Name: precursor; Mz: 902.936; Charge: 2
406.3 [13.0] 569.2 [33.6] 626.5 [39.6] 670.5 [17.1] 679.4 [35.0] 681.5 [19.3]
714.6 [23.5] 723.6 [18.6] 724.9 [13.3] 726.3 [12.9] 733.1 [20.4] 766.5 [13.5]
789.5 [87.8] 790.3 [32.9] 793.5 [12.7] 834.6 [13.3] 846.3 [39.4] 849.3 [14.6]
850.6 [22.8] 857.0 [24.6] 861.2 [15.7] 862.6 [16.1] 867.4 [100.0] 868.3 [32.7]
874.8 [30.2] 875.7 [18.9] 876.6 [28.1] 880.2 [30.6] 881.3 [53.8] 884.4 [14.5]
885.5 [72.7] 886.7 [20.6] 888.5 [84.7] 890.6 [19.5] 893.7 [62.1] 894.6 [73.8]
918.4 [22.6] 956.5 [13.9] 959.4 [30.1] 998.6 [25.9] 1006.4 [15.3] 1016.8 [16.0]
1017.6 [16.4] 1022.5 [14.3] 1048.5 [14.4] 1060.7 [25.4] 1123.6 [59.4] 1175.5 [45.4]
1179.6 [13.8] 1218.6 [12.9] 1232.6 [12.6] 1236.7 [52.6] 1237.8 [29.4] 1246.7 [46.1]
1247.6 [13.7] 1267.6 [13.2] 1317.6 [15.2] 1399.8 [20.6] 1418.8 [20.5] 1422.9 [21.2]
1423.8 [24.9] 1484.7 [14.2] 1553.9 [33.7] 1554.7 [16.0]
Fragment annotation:
ion	m/z
y7	893.7
y9	1123.6
y10	1236.7
y14++	846.3
y13	1553.9
b5	569.2
y10 isotope	1237.8
y12	1422.9
y8	1022.5
b7-NH3	766.5
b11	1267.6
y10-H2O	1218.6
Candidate sequences:
- NHMSVLTEQQVTDFR	0.99
Modified residues: none
Chemical formula: C76H121N23O26S
Matched intensity: 21%
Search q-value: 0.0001
Order taken from the database: S4-V5, Q9-V11, T12-R15

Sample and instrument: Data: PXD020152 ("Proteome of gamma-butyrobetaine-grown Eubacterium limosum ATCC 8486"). Organism: Eubacterium limosum. Conditions of this sample: strain: ATCC 8486; genome: CP019962.1; material: cells; treatment: gamma-butyrobetaine as growth substrate; dose: 50 mM; medium: defined anaerobic low salt medium. Enzyme used for proteolysis: trypsin. Acquisition instrument: Orbitrap Fusion. Fragment tolerance: 0.5 m/z.